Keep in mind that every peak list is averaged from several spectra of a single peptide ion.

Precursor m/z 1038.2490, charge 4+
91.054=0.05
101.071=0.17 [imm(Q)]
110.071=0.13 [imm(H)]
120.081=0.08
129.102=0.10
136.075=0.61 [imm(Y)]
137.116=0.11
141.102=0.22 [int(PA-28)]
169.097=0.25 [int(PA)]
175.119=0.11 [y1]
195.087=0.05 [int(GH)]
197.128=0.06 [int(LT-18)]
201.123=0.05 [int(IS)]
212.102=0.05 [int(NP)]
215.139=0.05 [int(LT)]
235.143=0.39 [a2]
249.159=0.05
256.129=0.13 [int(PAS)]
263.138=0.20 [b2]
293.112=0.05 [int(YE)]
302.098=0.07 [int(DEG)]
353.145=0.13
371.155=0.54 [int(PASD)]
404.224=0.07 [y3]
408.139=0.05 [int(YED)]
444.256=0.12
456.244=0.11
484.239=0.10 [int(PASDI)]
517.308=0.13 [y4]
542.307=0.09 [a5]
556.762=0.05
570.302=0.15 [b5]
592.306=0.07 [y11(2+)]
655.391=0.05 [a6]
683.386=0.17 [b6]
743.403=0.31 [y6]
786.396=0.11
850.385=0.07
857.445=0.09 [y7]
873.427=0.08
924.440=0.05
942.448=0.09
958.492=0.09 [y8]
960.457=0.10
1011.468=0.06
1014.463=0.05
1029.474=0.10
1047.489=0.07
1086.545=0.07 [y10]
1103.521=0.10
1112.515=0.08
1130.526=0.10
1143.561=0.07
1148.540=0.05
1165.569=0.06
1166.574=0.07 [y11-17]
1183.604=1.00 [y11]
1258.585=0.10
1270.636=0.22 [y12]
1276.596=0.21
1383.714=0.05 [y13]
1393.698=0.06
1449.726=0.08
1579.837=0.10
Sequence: YVIGHLC[Carbamidomethyl]SSSTQPASDIYEDEGILMISPGATNPELTQR
Confidence: very likely
Alternatives: none close
Formula: C178H281N47O63S2 | Calculated monoisotopic mass: 4148.9671 Da | Intensity explained: 69% | Taxon: Escherichia coli | Order not shown by the fragments: Y1-V2, I3-H5, C7-M25, G29-A30, P33-E34, T36-Q37

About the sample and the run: The origin of the sample is Escherichia coli. Peptide fragmentation: HCD.